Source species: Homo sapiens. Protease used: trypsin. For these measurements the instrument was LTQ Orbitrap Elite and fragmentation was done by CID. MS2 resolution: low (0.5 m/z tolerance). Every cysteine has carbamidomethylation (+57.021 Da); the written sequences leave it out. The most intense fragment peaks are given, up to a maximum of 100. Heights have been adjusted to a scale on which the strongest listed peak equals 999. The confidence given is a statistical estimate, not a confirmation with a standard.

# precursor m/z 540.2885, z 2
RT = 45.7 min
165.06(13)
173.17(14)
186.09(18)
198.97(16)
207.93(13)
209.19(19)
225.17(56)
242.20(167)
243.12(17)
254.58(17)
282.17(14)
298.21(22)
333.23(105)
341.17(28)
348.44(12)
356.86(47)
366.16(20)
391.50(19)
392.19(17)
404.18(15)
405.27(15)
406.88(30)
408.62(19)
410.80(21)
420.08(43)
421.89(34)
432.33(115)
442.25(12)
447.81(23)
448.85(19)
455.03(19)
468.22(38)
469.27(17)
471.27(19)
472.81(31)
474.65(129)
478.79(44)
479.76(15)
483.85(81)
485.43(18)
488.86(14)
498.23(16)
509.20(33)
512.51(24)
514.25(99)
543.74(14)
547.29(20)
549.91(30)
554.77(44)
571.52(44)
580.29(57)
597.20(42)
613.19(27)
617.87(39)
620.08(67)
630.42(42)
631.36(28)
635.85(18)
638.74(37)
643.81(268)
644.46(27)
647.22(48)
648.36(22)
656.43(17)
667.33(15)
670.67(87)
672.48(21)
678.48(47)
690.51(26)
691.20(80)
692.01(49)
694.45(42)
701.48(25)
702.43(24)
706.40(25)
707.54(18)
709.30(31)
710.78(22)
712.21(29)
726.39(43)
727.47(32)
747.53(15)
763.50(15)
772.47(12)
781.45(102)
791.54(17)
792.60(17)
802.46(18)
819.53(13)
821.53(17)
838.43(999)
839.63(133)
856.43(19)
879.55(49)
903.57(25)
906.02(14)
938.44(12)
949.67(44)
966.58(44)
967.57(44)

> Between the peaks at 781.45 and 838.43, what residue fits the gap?
Taking the difference yields 56.98, in agreement with glycine (G), residue mass 57.02.

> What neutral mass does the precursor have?
1078.562 Da, i.e. (m/z − 1.00728) × 2.

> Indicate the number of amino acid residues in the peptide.
10 residues.

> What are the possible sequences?
LQGSFDVSVK
Match probability: 99%

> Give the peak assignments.
b2-NH3 at 225.17; b2 at 242.20; y3 at 333.23; y4 at 432.33; y9^2+ at 483.85; b6-H2O at 630.42; b6 at 648.36; y6 at 694.45; y7 at 781.45; y8 at 838.43; y8 M+1 at 839.63; y9 at 966.58

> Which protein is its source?
Lipopolysaccharide-binding protein (LBP, P18428), residues 125 to 134.

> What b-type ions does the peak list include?
b2 and b6.

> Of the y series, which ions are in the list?
y3, y4, y6, y7, y8 and y9.

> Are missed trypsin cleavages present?
There are none.